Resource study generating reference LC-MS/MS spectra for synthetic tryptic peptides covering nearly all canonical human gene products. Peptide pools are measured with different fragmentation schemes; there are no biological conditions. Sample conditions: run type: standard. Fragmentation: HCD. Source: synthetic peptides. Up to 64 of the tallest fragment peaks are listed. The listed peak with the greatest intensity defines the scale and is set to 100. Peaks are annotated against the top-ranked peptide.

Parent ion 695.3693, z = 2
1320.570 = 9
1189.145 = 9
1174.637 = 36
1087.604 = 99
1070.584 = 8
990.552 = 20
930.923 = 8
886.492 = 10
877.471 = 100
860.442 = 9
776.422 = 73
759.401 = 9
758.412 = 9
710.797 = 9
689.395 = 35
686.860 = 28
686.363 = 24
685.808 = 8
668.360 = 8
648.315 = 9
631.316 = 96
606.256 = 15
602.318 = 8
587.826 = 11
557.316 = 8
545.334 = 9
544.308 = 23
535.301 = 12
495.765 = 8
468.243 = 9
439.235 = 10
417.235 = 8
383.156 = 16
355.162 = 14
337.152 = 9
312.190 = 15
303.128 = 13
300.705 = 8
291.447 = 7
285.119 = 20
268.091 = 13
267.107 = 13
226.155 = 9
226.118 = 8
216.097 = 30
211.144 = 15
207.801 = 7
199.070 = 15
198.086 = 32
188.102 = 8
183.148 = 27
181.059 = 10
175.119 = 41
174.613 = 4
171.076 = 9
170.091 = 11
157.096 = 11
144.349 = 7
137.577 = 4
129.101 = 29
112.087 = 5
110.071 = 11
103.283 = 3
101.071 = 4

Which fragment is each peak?
877.471 y8, 1087.604 y10, 776.422 y7, 175.119 y1, 1174.637 y11, 689.395 y6, 198.086 b2-H2O, 216.097 b2, 686.860 precursor-NH3^2+, 183.148 internal PL-CO, 686.363 precursor-H2O^2+, 544.308 y10^2+, 990.552 y9, 285.119 b3-H2O, 383.156 b4-NH3, 312.190 internal PLT, 211.144 internal PL, 199.070 b2-NH3, 303.128 b3, 535.301 y10-H2O^2+, 587.826 y11^2+, 439.235 y8^2+, 860.442 y8-NH3, 545.334 y4, 758.412 y7-H2O, 759.401 y7-NH3, 188.102 a2, 1070.584 y10-NH3, 112.087 immonium R-NH3, 101.071 a1

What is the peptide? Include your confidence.
QSSPLTSGSKLER
Estimated probability: 0.99

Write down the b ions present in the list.
b2 and b3.

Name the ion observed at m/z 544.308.
The peak at m/z 544.308 is y10^2+: the last 10 residues (PLTSGSKLER), charge 2+.

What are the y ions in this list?
y1, y4, y6, y7, y8, y9, y10 and y11.

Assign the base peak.
m/z 877.471 is y8: the last 8 residues (TSGSKLER), charge 1+.